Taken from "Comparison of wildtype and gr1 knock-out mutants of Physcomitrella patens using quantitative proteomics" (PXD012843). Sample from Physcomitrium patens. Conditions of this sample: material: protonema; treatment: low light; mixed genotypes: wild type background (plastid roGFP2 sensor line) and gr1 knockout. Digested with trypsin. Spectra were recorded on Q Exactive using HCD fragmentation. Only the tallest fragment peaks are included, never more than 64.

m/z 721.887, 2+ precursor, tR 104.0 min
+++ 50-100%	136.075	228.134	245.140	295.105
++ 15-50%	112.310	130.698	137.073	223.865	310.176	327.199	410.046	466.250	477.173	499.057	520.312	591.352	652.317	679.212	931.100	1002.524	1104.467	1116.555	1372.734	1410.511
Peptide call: INVNGPQEAPLYK, probability 0.99
Modified residues: none | Elemental formula: C65H103N17O20 | Organism: Physcomitrium patens
Annotated peaks: imm. Y = 136.08 | b2 = 228.13 | y2 = 310.18 | b3 = 327.20 | y4 = 520.31 | y5 = 591.35 | y9 = 1002.52 | y10 = 1116.56